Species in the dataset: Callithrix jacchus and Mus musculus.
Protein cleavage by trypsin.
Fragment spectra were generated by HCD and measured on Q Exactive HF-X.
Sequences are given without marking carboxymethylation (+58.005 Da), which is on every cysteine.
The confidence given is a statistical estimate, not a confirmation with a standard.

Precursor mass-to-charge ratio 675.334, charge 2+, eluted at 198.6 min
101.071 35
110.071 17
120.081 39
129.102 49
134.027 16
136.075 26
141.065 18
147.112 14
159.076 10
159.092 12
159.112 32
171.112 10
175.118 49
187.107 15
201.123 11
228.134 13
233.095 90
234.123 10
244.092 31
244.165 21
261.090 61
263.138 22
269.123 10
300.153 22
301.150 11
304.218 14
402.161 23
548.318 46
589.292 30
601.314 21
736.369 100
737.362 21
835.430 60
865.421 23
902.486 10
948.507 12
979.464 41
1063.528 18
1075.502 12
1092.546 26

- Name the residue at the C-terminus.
  Arginine (R)

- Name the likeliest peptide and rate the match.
  #1 GTQDIVFGEIDR	strong, 90%

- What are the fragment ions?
  175.118,y1
589.292,y5
835.430,y7
948.507,y8
159.076,b2
402.161,b4
141.065,b2-H2O
269.123,b3-H2O
300.153,GEI internal
101.071,Q immonium
120.081,F immonium

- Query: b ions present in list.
  b2 and b4.

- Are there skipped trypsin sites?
  None present.

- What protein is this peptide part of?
  NADH dehydrogenase [ubiquinone] iron-sulfur protein 2, mitochondrial (Ndufs2, Q91WD5, Mus musculus), residues 452 to 463 (not unique: other genes encoding it, 1).